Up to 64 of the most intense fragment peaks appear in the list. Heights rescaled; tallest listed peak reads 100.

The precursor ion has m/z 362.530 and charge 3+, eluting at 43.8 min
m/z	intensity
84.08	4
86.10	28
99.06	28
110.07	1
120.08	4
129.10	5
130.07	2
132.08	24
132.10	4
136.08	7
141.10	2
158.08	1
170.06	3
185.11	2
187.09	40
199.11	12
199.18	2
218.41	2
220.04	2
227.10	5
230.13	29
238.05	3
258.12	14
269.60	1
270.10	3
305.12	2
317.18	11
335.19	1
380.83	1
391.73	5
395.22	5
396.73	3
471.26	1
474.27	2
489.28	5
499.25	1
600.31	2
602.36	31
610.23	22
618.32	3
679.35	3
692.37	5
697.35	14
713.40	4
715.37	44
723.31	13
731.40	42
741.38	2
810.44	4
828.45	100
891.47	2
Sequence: AWPEKRGEI (very high)
Modifications: none
Monoisotopic mass: 1084.5665 Da
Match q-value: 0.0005
Source protein: Cytosolic non-specific dipeptidase (CNDP2, Q96KP4)
Residues: 33-41
Protein's organism: Homo sapiens
Neutral mass: 1084.568 Da
Marked peaks: 84.08: imm K-NH3; 86.10: imm L/I; 132.10: y1+; 199.11: PE-CO internal; 227.10: PE internal; 230.13: a2+; 258.12: b2+; 471.26: EKRG internal; 474.27: y4+; 602.36: y5+; 713.40: y6-H2O+; 731.40: y6+; 810.44: y7-H2O+; 828.45: y7+

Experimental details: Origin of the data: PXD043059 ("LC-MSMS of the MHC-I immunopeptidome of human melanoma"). Origin (species): Homo sapiens. Recorded for this sample: extract: MHC class I immunoprecipitated peptides. No enzymatic digestion preceded the measurement of these peptides. Source instrument: orbitrap.